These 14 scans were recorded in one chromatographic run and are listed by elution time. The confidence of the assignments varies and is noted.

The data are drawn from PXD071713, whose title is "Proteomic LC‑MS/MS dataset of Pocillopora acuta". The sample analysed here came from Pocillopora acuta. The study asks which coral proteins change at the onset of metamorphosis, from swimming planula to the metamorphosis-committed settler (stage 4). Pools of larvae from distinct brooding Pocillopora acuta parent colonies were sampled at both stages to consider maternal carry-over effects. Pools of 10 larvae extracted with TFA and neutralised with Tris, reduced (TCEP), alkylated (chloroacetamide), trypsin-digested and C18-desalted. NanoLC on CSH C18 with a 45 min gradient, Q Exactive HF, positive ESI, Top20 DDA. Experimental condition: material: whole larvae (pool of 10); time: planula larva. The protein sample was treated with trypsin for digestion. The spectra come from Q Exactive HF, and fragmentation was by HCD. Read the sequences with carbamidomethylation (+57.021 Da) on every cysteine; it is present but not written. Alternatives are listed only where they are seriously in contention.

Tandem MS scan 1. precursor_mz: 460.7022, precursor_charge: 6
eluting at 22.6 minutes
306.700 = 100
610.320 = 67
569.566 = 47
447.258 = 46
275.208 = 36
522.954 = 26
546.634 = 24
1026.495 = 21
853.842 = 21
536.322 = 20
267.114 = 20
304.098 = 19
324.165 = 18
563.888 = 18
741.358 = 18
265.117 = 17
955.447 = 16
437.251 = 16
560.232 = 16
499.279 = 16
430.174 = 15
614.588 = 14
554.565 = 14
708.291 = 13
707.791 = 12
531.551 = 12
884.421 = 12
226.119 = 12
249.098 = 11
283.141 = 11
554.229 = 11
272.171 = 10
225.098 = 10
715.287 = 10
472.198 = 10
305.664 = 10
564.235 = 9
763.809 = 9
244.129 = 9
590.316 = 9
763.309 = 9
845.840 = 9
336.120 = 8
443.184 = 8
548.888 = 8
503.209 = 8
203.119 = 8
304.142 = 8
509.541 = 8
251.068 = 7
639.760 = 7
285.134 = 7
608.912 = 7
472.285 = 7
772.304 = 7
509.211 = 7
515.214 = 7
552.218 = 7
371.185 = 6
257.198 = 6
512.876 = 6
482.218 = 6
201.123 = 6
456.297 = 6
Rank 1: YEHFDKGDYQDHGNYFMYGDKK picked at isotope +2 90%
Source protein: Uncharacterized protein (pdam_00012809, A0A3M6T7Y9)
Order taken from the database: Y1-H3, F4-G13, Y15-F16, G19-D20
Interpreted peaks:
- y2-H2O, 257.198
- a2, 265.117
- y2, 275.208
- y5++, 305.664
- int(GDY), 336.120
- y6++, 371.185
- b3, 430.174
- y4, 447.258
- b13+++, 531.551
- b14+++, 569.566
- y5, 610.320
- y6, 741.358
- b14++, 853.842

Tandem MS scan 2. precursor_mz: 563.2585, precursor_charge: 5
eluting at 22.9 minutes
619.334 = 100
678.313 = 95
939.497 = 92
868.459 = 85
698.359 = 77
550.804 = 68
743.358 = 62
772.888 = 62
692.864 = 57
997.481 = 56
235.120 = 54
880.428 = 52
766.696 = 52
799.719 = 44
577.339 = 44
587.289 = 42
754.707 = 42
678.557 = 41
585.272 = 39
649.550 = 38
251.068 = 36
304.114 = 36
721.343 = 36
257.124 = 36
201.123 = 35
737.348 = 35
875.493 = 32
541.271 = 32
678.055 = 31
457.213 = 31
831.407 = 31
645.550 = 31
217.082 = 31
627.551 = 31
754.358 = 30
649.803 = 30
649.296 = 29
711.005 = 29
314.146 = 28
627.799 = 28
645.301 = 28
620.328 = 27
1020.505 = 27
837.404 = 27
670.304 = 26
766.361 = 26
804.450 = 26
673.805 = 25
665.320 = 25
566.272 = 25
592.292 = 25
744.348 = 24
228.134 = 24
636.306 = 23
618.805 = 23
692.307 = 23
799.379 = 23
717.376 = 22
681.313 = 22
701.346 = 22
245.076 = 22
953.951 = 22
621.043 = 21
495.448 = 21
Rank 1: TDNDHPHSFSQCFHLRPQTAQMR picked at isotope +2 85%; or TDN[+0.9840]DHPHSFSQCFHLRPQTAQMR picked at isotope +1 10%
Source protein: Nuclear transport factor 2 (PMEA_00012789, A0AAU9WUG5)
Order taken from the database: T1-D2, N3-H5, S10-Q11, L15-R16, P17-R23
Interpreted peaks, assuming the first:
- b2, 217.082
- y9++, 550.804
- y14+++, 587.289
- y10++, 619.334
- y15+++, 636.306
- y16+++, 665.320
- y11++, 692.864
- y17+++, 711.005
- y18+++, 743.358
- y12++, 772.888
- y7, 831.407
- y14++, 880.428
- y15++, 953.951
- y16++, 997.481

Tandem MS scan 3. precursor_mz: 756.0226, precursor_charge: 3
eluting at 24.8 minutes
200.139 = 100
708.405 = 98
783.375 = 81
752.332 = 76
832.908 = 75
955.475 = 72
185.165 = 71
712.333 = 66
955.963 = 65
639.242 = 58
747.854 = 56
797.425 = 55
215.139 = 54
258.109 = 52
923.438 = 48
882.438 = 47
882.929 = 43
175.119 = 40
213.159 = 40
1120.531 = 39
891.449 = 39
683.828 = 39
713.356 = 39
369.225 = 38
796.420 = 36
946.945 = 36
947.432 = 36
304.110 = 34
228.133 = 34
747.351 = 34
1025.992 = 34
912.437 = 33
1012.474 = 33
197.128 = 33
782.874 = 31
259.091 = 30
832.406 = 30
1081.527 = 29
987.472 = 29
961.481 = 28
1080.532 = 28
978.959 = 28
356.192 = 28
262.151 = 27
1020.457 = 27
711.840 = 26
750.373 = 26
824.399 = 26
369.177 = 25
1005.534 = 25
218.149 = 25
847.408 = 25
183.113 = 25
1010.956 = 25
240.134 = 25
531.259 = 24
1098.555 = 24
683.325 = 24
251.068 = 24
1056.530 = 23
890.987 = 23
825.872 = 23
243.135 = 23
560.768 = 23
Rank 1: DRDHDLPNGYNEEPELPPR picked at isotope +3 85%
Order taken from the database: D1-D5, P7-G9, N11-E13, P14-L16
Interpreted peaks:
- y1, 175.119
- y3, 369.225
- b5, 639.242
- y6, 708.405
- y13-H2O++, 747.351
- y13-NH3++, 747.854
- b6, 752.332
- b9, 1020.457
- y9, 1080.532
- y9 isotope, 1081.527

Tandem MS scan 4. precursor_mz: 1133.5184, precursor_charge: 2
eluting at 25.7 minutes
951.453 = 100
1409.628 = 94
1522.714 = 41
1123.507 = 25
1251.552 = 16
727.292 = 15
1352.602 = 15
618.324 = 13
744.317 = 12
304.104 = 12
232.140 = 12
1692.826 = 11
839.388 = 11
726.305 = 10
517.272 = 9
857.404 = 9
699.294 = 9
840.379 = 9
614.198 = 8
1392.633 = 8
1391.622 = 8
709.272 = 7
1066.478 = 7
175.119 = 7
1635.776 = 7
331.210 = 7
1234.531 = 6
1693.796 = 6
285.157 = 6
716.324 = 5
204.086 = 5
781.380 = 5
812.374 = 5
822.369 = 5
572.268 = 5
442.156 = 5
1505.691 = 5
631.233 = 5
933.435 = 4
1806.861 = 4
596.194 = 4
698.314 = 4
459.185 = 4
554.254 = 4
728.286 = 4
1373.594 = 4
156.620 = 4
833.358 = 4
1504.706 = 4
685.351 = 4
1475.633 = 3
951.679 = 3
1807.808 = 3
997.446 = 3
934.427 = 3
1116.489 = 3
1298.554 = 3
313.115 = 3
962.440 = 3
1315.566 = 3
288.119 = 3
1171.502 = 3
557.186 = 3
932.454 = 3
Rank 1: GDTGENGLIGTQGDP[+15.9949]GYTGEVGR 75%
Interpreted peaks:
- y1, 175.119
- y2, 232.140
- int(NGL), 285.157
- int(TGE), 288.119
- b4-H2O, 313.115
- y3, 331.210
- b5-H2O, 442.156
- y5, 517.272
- b6-NH3, 557.186
- b7-NH3, 614.198
- y6, 618.324
- b7, 631.233
- a8, 716.324
- b8-H2O, 726.305
- b8-NH3, 727.292
- b8, 744.317
- y7, 781.380
- b9-H2O, 839.388
- b9-NH3, 840.379
- b9, 857.404
- y9-H2O, 933.435
- y9-NH3, 934.427
- y9, 951.453
- b11-H2O, 997.446
- y10, 1066.478
- y11, 1123.507
- y12-NH3, 1234.531
- y12, 1251.552
- b14-NH3, 1298.554
- b14, 1315.566
- y13, 1352.602
- y14-H2O, 1391.622
- y14-H2O isotope, 1392.633
- y14, 1409.628
- y15-H2O, 1504.706
- y15-NH3, 1505.691
- y15, 1522.714
- y16, 1635.776
- y17, 1692.826
- y18, 1806.861

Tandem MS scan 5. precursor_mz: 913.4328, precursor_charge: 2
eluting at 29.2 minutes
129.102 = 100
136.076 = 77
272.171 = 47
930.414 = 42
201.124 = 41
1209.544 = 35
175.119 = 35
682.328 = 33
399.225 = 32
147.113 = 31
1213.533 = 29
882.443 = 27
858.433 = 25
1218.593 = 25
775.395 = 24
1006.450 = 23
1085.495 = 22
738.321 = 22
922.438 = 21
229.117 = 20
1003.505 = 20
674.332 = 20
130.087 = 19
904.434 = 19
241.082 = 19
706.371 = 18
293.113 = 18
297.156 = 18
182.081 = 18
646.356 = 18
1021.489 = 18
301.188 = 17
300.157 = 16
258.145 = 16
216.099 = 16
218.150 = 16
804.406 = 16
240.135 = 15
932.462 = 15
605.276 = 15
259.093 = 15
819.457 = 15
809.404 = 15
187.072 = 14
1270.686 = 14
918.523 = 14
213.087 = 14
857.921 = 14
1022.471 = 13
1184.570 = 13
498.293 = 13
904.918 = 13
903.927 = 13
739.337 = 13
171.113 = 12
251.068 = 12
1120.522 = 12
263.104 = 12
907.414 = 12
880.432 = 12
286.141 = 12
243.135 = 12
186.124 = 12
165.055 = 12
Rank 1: FDEEEEKVLSLTEEK picked at isotope +1 65%
Interpreted peaks:
- y1-H2O, 129.102
- y1-NH3, 130.087
- y1, 147.113
- y2-H2O, 258.145
- b2, 263.104
- y6, 706.371
- y7, 819.457
- p-NH3++, 904.434
- y8, 918.523
- b8, 1006.450

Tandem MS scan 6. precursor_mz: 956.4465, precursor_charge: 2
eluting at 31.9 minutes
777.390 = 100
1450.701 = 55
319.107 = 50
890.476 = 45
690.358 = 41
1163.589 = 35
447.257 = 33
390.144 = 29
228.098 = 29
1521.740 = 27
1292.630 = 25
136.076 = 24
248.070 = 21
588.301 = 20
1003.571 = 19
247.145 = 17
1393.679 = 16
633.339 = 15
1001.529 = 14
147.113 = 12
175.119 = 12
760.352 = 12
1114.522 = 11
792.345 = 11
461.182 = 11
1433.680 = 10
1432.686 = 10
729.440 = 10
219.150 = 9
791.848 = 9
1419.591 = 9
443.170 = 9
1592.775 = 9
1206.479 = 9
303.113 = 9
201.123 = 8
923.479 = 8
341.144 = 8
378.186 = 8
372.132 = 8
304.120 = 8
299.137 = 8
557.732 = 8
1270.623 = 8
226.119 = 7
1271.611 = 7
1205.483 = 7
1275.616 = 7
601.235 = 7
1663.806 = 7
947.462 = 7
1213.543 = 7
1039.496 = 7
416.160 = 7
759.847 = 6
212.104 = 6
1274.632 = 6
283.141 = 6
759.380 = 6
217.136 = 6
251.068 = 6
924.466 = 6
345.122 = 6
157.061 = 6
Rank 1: FVMINVEDDEEPQDTK picked at isotope +3 25%; or FVMIN[+0.9840]VEDDEEPQDTK picked at isotope +2 20%
Interpreted peaks, assuming the first:
- y1, 147.113
- a2, 219.150
- b2, 247.145
- b3, 378.186
- y5, 588.301
- y10, 1205.483
- y10 isotope, 1206.479

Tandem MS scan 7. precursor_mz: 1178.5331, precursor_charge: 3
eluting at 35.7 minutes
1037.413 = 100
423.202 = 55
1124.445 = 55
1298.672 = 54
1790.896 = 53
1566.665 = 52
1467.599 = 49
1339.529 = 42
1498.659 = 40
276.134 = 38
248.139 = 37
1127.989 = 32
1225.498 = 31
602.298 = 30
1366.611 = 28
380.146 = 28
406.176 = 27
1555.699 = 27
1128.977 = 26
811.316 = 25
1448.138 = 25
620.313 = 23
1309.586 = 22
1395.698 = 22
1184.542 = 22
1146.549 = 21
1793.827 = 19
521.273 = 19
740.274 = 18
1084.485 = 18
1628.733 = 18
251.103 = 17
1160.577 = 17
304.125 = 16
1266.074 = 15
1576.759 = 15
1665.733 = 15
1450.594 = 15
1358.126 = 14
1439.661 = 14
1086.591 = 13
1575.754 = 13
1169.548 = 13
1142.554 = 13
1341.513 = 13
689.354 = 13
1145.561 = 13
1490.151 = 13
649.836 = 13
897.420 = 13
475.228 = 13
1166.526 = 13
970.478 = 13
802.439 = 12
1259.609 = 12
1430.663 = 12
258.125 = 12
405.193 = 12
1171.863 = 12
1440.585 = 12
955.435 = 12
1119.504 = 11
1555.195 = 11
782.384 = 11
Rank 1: QFFLTYNSYISGSDDKVVQNTSPEACASSCR picked at isotope +2 99%
Source protein: Sushi, von Willebrand factor type A, EGF and pentraxin domain-containing protein 1 (pdam_00004327, A0A3M6T8D1)
Order taken from the database: Q1-F2, G12-D15, P23-E24, C26-S28, S29-R31
Interpreted peaks:
- a2, 248.139
- int(SY), 251.103
- b2-H2O, 258.125
- b2, 276.134
- b3-H2O, 405.193
- b3-NH3, 406.176
- b3, 423.202
- b5-NH3, 620.313
- y6, 740.274
- b6-H2O, 782.384
- y7, 811.316
- y16++, 897.420
- y9, 1037.413
- y20++, 1084.485
- y10, 1124.445
- y21++, 1127.989
- p-H2O+++, 1171.863
- y22++, 1184.542
- y11, 1225.498
- b10-H2O, 1259.609
- y23++, 1266.074
- y24++, 1309.586
- y12, 1339.529
- y25++, 1366.611
- y26++, 1448.138
- y13, 1467.599
- y27-NH3++, 1490.151
- y27++, 1498.659
- y28++, 1555.195
- b28++, 1555.699
- y14, 1566.665
- y29++, 1628.733
- y15, 1665.733
- y16, 1793.827

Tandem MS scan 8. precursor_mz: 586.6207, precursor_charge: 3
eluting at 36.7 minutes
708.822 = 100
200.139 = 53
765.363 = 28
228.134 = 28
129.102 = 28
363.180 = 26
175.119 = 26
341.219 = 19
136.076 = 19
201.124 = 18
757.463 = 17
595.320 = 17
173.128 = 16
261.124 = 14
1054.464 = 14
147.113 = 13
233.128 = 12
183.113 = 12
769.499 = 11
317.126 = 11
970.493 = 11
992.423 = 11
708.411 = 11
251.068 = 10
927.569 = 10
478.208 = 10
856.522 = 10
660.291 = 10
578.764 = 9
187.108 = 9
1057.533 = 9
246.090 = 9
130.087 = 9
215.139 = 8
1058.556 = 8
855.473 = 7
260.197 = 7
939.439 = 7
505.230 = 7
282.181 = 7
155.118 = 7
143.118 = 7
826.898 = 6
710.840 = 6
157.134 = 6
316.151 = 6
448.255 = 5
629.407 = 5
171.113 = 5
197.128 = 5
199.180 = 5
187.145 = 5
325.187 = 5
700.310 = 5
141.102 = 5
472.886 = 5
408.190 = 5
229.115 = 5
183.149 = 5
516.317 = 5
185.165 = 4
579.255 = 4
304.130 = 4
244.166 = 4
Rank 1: NLLPYFPYRDDGMR picked at isotope +1 99%
Order taken from the database: N1-L2, P7-D10, G12-M13
Interpreted peaks:
- imm(Y), 136.076
- y1, 175.119
- a2, 200.139
- b2, 228.134
- int(PY-CO), 233.128
- int(PY), 261.124
- b3, 341.219
- y3, 363.180
- int(PYF), 408.190
- y11+++, 472.886
- y4, 478.208
- y8++, 505.230
- y9++, 578.764
- y10++, 660.291
- y11-NH3++, 700.310
- y11++, 708.822
- y12++, 765.363
- y8-NH3, 992.423

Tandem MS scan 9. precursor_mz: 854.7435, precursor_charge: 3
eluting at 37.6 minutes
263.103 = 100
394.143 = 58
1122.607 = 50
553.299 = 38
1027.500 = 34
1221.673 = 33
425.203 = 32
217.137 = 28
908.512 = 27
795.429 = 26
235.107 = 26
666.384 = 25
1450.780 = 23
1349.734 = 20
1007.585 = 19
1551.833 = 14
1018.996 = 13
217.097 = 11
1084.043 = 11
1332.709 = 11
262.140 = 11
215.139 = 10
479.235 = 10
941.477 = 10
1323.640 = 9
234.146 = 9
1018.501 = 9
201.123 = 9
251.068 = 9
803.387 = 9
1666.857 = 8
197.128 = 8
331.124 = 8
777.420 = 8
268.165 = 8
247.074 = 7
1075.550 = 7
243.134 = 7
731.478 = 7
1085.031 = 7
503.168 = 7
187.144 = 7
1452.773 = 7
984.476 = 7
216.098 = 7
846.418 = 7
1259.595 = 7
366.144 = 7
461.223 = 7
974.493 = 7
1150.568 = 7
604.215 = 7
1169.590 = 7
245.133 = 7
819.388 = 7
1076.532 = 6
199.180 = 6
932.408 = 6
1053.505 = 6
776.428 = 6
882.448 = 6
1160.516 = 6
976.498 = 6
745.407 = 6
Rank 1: FDMIGDTNDTTQVDVLEIKYDK picked at isotope +2 99%
Order taken from the database: F1-D2, G5-D6, T7-N8, D21-K22
Interpreted peaks:
- int(LE-CO), 215.139
- int(TN), 216.098
- int(MI-CO), 217.137
- a2, 235.107
- int(LE), 243.134
- int(MI), 245.133
- int(DM), 247.074
- y2, 262.140
- b2, 263.103
- int(DTN), 331.124
- b3, 394.143
- y3, 425.203
- y4, 553.299
- y5, 666.384
- y6-H2O, 777.420
- y6, 795.429
- y15-NH3++, 882.448
- y7, 908.512
- y16++, 941.477
- y8, 1007.585
- y18-H2O++, 1018.501
- y18-NH3++, 1018.996
- y18++, 1027.500
- y19++, 1084.043
- y9, 1122.607
- y10, 1221.673
- y11-NH3, 1332.709
- y11, 1349.734
- y12, 1450.780
- y13, 1551.833
- y14, 1666.857

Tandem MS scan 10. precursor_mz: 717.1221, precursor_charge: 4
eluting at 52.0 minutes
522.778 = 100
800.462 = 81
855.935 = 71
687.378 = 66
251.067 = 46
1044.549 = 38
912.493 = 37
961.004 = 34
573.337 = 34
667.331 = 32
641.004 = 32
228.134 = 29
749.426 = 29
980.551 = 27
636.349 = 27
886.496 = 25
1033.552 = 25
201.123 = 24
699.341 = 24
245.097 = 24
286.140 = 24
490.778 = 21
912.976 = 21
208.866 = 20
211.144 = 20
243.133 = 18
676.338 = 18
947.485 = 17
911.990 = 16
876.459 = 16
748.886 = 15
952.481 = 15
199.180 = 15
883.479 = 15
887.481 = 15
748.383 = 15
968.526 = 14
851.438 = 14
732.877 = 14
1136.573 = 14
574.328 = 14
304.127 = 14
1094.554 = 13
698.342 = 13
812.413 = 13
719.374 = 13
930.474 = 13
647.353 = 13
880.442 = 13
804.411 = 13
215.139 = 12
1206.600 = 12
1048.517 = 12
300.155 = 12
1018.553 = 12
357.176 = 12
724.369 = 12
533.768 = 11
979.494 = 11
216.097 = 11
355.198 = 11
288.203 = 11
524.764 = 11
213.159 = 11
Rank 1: LGDPAEFGHLVQSIIENPM[+15.9949]LNGEVIR picked at isotope +1 85%
Order taken from the database: L1-D3, P4-A5, E6-V11, Q12-S13, I15-N17, P18-M19, G22-V24, I25-R26
Interpreted peaks:
- b3, 286.140
- y2, 288.203
- int(IEN), 357.176
- y9-CH4SO++, 490.778
- y9++, 522.778
- y5, 573.337
- b13-H2O++, 667.331
- b13++, 676.338
- y6, 687.378
- b14-NH3++, 724.369
- b14++, 732.877
- y13-NH3++, 748.886
- y7, 800.462
- y21+++, 804.411
- y8-NH3, 930.474
- y9-CH4SO, 980.551
- y9, 1044.549
- b11, 1136.573

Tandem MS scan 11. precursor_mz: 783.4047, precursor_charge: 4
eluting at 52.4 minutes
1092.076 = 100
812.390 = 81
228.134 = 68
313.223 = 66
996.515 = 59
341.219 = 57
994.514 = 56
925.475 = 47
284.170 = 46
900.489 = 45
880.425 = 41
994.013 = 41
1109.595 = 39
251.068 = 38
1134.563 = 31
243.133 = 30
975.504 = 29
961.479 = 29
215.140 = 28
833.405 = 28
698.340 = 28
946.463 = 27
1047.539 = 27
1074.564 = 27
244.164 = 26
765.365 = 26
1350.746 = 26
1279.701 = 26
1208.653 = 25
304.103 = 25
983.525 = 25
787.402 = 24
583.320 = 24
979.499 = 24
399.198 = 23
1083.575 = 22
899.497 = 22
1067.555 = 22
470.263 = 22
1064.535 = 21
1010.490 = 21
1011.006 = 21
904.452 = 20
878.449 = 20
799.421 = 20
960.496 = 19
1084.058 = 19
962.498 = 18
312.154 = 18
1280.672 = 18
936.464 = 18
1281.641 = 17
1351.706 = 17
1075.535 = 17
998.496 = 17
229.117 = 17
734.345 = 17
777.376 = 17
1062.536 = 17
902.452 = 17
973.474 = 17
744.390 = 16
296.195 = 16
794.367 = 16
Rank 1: IGGILESEM[+15.9949]PVDEAALHAAVIAINDAIDHK picked at isotope +2 99%
Order taken from the database: I1-G3, L5-E8, P10-V11, D12-H17, A26-I27, H29-K30
Interpreted peaks:
- int(LE-CO), 215.140
- b3, 228.134
- int(ID), 229.117
- int(LE), 243.133
- y2, 284.170
- int(PVD), 312.154
- a4, 313.223
- b4, 341.219
- y3, 399.198
- y5, 583.320
- y6, 698.340
- y7-H2O, 794.367
- b8, 799.421
- y7, 812.390
- y8, 925.475
- b9, 946.463
- y19++, 994.013
- y19++ isotope, 994.514
- y9, 996.515
- y21-NH3++, 1083.575
- y21++, 1092.076
- y10, 1109.595
- y11, 1208.653
- y12, 1279.701
- y13, 1350.746

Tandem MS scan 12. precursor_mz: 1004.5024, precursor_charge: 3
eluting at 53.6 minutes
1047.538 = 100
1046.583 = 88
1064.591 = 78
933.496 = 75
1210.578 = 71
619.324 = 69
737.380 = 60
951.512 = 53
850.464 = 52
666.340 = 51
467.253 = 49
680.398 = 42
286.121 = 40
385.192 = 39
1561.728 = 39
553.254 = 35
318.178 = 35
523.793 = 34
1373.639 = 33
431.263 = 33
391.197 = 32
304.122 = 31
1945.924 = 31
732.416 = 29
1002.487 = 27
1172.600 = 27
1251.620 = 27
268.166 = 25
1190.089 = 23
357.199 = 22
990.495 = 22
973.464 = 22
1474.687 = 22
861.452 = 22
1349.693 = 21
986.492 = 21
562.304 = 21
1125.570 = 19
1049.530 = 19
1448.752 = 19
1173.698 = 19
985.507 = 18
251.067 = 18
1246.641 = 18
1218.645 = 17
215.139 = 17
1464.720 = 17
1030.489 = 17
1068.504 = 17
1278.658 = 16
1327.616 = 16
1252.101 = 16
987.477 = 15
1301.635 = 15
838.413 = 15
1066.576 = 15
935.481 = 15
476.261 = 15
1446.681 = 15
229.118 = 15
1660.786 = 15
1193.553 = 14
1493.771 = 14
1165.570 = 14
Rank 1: HAMNVLALTLPGMVSTYYGEEIGMLNGK picked at isotope +2 99%
Order taken from the database: H1-N4, P11-M13, Y18-G19, N26-K28
Interpreted peaks:
- int(LT), 215.139
- int(LPG), 268.166
- int(PGM), 286.121
- y3, 318.178
- int(PGMV), 385.192
- y4, 431.263
- b9-H2O++, 467.253
- b9++, 476.261
- b10-H2O++, 523.793
- b5, 553.254
- y5, 562.304
- y6, 619.324
- b6, 666.340
- y7, 732.416
- b7, 737.380
- b8, 850.464
- y8, 861.452
- b9-H2O, 933.496
- b9, 951.512
- y18++, 973.464
- y9, 990.495
- y10-NH3, 1030.489
- b10-H2O, 1046.583
- b10, 1064.591
- y22++, 1172.600
- y11-NH3, 1193.553
- y11, 1210.578
- y24++, 1278.658
- b13, 1349.693
- y12, 1373.639
- b14, 1448.752
- y13, 1474.687
- y14, 1561.728
- y15, 1660.786
- y18, 1945.924

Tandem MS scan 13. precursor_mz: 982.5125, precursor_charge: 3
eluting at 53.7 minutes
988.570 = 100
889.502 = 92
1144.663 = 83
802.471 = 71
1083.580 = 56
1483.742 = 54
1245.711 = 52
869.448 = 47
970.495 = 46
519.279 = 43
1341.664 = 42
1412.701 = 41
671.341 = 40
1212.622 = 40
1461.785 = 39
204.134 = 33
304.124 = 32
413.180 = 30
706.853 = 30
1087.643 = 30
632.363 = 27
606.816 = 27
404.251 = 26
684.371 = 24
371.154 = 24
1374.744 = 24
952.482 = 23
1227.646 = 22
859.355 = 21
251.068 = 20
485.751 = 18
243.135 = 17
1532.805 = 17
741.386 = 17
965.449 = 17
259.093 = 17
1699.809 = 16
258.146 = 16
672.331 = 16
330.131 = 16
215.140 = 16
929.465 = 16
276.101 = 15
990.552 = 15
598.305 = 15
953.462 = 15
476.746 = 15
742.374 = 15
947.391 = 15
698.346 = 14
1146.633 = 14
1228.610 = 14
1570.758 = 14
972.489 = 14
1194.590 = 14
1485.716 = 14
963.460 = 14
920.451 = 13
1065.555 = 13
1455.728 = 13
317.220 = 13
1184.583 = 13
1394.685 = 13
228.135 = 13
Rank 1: EAVRDLGQTLEEAASETGVVSGLIDSIGK picked at isotope +1 99%
Order taken from the database: E1-L6, G22-L23, G28-K29
Interpreted peaks:
- y2, 204.134
- int(TL), 215.140
- int(LE), 243.135
- int(TGV), 258.146
- int(EE), 259.093
- y3, 317.220
- int(EEA), 330.131
- y4, 404.251
- b9-H2O++, 476.746
- b9++, 485.751
- y5, 519.279
- b11-NH3++, 598.305
- b11++, 606.816
- y6, 632.363
- b12++, 671.341
- b6, 684.371
- b13-NH3++, 698.346
- b13++, 706.853
- b7, 741.386
- b14++, 742.374
- y8, 802.471
- b8, 869.448
- y9, 889.502
- b18-H2O++, 920.451
- b9-H2O, 952.482
- b9-NH3, 953.462
- b9, 970.495
- y10, 988.570
- b10-H2O, 1065.555
- b10, 1083.580
- y11, 1087.643
- y12, 1144.663
- b11, 1212.622
- y13, 1245.711
- b12, 1341.664
- y14, 1374.744
- b13-H2O, 1394.685
- b13, 1412.701
- y15, 1461.785
- b14, 1483.742
- y16, 1532.805
- b15, 1570.758
- b16, 1699.809

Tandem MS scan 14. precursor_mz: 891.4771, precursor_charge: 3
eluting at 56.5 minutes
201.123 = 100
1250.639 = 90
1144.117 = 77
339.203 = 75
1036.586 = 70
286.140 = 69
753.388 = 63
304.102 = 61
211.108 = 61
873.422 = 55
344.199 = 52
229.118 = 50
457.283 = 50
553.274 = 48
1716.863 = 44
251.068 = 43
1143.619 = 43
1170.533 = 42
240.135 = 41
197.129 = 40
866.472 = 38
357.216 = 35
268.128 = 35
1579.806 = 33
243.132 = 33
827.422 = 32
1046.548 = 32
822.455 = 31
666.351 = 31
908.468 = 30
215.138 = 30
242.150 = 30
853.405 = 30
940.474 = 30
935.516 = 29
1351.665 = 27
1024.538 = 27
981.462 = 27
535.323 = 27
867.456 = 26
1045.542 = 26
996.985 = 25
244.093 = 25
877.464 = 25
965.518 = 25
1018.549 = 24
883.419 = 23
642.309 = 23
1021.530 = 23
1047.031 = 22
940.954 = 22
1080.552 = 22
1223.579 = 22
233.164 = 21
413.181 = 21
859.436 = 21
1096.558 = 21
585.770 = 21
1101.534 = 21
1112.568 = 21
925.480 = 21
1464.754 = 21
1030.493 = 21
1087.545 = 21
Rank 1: EVGVPVFIIHDLTPEFNEVFQIK picked at isotope +2 99%
Order taken from the database: E1-V2, P5-V6, F7-I9, P14-E15, N17-V19, F20-K23
Interpreted peaks:
- a2, 201.123
- b2-H2O, 211.108
- b2, 229.118
- b3-H2O, 268.128
- b3, 286.140
- int(PVF), 344.199
- int(PVFI), 457.283
- y4, 535.323
- y7, 877.464
- y8, 1024.538
- y17++, 1045.542
- y19++, 1143.619
- y19++ isotope, 1144.117
- y10, 1250.639
- y11, 1351.665
- y12, 1464.754
- y13, 1579.806
- y14, 1716.863